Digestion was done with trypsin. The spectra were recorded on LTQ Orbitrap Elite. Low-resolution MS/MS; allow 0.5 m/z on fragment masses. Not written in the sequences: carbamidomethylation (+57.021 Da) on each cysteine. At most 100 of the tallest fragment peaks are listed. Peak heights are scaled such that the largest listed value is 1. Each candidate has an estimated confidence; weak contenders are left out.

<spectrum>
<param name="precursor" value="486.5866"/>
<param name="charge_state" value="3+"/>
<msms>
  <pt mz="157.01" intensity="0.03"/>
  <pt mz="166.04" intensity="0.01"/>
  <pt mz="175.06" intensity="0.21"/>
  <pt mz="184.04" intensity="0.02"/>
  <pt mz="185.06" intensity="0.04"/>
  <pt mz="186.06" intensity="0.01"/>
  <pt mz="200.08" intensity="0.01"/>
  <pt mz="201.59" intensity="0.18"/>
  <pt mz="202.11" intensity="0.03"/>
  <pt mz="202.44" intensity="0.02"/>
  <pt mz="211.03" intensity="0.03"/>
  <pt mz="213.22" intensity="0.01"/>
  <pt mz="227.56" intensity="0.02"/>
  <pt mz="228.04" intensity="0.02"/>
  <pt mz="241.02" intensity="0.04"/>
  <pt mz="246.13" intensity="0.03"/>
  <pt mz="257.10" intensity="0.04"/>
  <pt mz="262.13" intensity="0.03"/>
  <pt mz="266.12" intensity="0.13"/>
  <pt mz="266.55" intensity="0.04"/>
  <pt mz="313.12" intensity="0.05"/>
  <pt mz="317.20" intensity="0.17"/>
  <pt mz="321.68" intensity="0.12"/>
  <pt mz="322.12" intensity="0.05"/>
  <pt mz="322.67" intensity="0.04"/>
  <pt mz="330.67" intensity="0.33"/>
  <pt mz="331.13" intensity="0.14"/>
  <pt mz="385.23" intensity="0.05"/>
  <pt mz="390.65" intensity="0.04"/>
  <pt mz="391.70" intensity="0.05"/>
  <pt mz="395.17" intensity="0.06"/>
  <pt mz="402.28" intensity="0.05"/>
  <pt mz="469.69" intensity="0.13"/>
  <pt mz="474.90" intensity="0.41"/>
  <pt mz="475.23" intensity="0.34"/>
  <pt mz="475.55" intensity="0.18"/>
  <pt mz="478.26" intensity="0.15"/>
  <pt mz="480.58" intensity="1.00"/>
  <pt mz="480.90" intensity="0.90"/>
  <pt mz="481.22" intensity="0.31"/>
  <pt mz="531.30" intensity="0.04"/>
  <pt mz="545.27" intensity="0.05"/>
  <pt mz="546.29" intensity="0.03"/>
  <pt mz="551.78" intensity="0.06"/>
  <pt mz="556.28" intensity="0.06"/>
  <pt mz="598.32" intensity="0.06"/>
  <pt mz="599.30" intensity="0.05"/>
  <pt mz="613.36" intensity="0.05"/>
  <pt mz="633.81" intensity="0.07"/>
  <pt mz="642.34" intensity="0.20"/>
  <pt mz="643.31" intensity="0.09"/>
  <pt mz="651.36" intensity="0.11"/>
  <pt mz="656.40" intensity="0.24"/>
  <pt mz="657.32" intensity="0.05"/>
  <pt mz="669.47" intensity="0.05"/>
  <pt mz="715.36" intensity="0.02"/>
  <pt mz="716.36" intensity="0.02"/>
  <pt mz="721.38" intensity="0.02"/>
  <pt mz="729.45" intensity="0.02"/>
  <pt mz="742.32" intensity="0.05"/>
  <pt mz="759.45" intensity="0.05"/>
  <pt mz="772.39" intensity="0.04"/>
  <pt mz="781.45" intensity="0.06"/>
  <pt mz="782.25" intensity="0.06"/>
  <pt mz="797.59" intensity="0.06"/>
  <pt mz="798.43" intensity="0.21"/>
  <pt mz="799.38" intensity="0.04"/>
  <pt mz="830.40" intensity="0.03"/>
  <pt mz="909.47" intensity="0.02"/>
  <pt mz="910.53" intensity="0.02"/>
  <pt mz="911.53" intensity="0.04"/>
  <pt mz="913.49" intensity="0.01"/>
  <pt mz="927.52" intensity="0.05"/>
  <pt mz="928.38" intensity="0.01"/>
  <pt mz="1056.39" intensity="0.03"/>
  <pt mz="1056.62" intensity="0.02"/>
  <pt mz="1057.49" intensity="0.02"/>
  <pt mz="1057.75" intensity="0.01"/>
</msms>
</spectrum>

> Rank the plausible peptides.
  QAREAIEEEARR	99%

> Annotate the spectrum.
  175.06 y1
  201.59 y3++
  266.12 y4++
  313.12 y2-H2O
  330.67 y5++
  331.13 y2
  385.23 y3-NH3
  395.17 y6++
  402.28 y3
  478.26 y8-H2O++
  480.58 p-H2O+++
  531.30 y4
  551.78 y9++
  556.28 b5
  642.34 b11++ or y5-H2O
  651.36 b6-H2O
  656.40 y11-H2O++
  669.47 b6
  798.43 b7
  799.38 b7 isotope
  927.52 b8
  928.38 b8 isotope
  1056.39 b9

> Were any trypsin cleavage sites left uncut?
Number missed: 2, directly after R3 and R11.

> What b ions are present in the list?
b5, b6, b7, b8 and b9.

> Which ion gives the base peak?
m/z 480.58 is due to p-H2O+++, that is, the whole peptide after loss of water.